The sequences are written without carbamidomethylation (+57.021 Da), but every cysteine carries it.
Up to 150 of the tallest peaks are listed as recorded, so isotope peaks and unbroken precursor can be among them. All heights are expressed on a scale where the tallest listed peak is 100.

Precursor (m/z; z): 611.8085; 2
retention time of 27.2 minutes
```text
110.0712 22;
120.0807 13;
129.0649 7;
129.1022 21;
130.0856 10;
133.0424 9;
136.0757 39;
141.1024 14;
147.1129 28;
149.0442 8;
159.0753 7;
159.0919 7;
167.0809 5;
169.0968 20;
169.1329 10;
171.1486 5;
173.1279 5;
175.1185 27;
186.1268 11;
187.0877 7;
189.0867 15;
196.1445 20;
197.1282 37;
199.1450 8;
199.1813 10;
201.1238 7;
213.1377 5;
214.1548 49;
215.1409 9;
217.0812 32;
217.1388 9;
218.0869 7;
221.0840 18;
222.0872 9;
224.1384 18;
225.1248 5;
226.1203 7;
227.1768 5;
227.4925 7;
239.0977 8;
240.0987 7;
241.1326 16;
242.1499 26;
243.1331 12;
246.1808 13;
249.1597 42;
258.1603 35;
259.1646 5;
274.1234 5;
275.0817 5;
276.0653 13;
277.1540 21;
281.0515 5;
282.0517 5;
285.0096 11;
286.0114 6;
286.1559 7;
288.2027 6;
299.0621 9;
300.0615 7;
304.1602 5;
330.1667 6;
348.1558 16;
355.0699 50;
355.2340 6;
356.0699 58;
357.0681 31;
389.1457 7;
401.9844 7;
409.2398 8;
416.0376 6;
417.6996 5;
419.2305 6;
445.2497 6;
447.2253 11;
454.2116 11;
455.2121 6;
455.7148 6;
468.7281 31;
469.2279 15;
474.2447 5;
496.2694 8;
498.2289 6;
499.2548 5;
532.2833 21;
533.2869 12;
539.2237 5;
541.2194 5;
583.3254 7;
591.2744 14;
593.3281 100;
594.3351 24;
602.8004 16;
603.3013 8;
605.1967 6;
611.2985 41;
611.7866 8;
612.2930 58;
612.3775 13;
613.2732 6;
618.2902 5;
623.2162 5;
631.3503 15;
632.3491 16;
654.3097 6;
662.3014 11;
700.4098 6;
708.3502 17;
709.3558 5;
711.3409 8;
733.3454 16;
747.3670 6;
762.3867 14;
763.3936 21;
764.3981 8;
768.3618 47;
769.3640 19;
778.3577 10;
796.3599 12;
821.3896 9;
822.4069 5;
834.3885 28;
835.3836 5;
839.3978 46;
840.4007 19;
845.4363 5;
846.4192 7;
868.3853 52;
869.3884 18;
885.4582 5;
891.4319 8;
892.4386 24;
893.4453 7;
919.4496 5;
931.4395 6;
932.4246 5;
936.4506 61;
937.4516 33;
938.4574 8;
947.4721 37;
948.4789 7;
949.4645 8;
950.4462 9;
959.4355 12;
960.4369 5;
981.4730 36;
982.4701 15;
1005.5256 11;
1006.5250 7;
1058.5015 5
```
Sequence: QLICDPSYVK (confidence 0.99)
Modified residues: only the fixed ones
Molecular formula: C54H87N13O17S
Theoretical neutral mass: 1221.6064 Da
Matched intensity: 27%
Bonds covered: 8 of 9
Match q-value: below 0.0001
Observed mass: 1221.602 Da
Annotated peaks:
- 129.1022: y1-H2O
- 130.0856: y1-NH3
- 133.0424: immonium C(cam)
- 136.0757: immonium Y
- 147.1129: y1
- 214.1548: a2
- 224.1384: b2-H2O
- 225.1248: b2-NH3
- 242.1499: b2
- 246.1808: y2
- 348.1558: int PSY
- 355.2340: b3
- 389.1457: int ICD
- 409.2398: y3
- 447.2253: int PSYV
- 496.2694: y4
- 593.3281: y5
- 594.3351: y5 13C
- 602.8004: precursor-H2O(2+)
- 603.3013: precursor-H2O(2+) 13C
- 708.3502: y6
- 709.3558: y6 13C
- 796.3599: b7-H2O
- 868.3853: y7
- 869.3884: y7 13C
- 959.4355: b8-H2O
- 960.4369: b8-H2O 13C
- 981.4730: y8
- 982.4701: y8 13C
- 1058.5015: b9-H2O
Another precursor seems to contribute: SELEMVSGNVR, 2+, precursor 610.80. Ions: y1 175.1185, b2 217.0812, b3 330.1667, y4 445.2497, y5 532.2833, y6 631.3503, y7 762.3867, y8 891.4319

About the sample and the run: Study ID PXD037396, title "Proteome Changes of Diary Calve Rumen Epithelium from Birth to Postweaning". The biological material was derived from Bos taurus. Sample conditions: strain: Holstein; material: rumen epithelium. Protease: trypsin. Note that the data were acquired on Q Exactive HF with HCD fragmentation.